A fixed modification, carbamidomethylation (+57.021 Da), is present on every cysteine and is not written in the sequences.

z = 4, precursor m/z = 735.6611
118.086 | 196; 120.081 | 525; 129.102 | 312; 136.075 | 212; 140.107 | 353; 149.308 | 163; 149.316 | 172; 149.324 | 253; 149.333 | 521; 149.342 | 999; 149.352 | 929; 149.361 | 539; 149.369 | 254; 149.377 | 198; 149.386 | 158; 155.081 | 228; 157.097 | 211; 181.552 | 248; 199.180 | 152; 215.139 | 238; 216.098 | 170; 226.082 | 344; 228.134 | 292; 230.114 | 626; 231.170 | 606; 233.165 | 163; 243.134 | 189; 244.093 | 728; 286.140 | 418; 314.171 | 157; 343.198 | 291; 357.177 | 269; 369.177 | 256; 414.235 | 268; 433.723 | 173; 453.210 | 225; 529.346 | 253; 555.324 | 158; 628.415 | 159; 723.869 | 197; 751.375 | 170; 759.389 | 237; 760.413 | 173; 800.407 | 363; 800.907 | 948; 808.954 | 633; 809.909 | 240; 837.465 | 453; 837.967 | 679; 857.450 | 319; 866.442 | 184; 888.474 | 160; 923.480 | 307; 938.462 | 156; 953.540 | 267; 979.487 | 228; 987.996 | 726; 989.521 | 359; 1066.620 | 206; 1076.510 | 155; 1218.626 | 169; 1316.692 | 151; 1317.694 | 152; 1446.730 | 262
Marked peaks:
129.10,y1-H2O
230.11,b2
343.20,b3
414.24,b4
555.32,y5
808.95,y15++
837.47,y16++
837.97,y16++ isotope
866.44,b9-H2O
953.54,y8
1066.62,y9
Rank 1: TQIAPGSQTVLGIGPGPADLIDK(+56.03)VTGHLK, 35%
Precursor neutral mass: 2938.615 Da

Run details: Species listed for the study: Escherichia coli and Homo sapiens. The sample: strain: A549; material: cells; treatment: no fixation; dose: 1 mM labeling reagent; time: 30 min labeling; medium: Ham's F-12K with 10% FBS. Enzyme: trypsin. Data were collected with HCD fragmentation on Orbitrap Eclipse.